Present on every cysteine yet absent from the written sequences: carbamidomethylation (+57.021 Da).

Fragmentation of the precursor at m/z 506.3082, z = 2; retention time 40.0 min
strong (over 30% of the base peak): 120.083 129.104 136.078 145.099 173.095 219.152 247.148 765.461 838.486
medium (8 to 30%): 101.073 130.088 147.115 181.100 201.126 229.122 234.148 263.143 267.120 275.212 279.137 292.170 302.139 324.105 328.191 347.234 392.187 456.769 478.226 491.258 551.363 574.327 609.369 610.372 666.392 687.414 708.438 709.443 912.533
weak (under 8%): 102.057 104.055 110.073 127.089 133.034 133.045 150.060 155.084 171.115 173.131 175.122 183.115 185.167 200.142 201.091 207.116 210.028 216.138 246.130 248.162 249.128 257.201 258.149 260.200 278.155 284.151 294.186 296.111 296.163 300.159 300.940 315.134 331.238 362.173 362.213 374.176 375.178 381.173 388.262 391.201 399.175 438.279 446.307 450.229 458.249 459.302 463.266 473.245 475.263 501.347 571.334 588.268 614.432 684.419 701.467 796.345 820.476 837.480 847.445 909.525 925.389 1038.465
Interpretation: VFVDLYKK (high)
Modified residues: none; Bonds covered: 7 of 7; Protein: Valine--tRNA ligase (valS, A0A291C1F8); Protein's organism: Brochothrix thermosphacta
Interpreted peaks:
120.083  imm. F
129.104  y1-H2O
130.088  y1-NH3
136.078  imm. Y
147.115  y1
219.152  a2
247.148  b2
257.201  y2-H2O
275.212  y2
328.191  int. VDL
362.173  int. FVD
392.187  int. DLY
438.279  y3
456.769  y7^2
475.263  int. FVDL
491.258  int. VDLY
551.363  y4
574.327  b5
666.392  y5
765.461  y6
912.533  y7

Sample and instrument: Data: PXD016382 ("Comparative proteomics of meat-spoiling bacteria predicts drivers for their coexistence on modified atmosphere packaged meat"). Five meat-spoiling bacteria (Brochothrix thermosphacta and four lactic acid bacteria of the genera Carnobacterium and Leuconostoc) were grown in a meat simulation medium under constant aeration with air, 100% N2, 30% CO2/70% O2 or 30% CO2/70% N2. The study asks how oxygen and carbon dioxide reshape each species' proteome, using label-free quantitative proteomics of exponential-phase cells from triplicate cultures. Conditions of this sample: material: bacterial cells; medium: meat simulation medium; time: exponential growth phase. Protein cleavage by trypsin. Acquisition: HCD on Q Exactive HF-X.